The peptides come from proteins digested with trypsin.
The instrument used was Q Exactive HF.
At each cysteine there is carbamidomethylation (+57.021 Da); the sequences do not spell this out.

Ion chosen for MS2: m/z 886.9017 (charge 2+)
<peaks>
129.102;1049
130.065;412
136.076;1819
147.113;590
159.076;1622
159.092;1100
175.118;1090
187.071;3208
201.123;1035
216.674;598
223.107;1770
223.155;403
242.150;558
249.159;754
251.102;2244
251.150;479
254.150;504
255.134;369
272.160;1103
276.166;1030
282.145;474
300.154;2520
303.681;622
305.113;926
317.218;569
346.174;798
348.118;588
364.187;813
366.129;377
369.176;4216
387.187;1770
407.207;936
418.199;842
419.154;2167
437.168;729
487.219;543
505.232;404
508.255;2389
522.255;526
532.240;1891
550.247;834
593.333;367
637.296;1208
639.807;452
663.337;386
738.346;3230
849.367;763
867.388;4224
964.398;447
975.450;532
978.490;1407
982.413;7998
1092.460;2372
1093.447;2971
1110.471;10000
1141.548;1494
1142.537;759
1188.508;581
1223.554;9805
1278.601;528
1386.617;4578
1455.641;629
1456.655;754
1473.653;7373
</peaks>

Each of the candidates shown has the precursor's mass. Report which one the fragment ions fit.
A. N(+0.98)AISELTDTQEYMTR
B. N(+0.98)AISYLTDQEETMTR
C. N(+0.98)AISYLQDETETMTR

Answer: C
b and y ions matched in the spectrum: 8 for A, 14 for B and 17 for C.

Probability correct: 98%
Peak labels: y9 (1110.471); y10 (1223.554); y8 (982.413); y12 (1473.653); y11 (1386.617); y7 (867.388); b4-H2O (369.176); y6 (738.346); b2 (187.071); y9-NH3 (1093.447); b3 (300.154); y4 (508.255); y9-H2O (1092.460); internal-SY (251.102); b5-H2O (532.240); Imm-Y (136.076); internal-SY-CO (223.107); b4 (387.187); a2 (159.076); y5 (637.296); a3 (272.160); y1 (175.118); internal-IS (201.123); y2 (276.166); y3 (407.207); b5 (550.247); internal-ISY (364.187); internal-ISY-H2O (346.174); y12-H2O+i (1456.655); y12-H2O (1455.641); internal-LQ (242.150); a5 (522.255); b3-H2O (282.145); y8-H2O (964.398); b6 (663.337)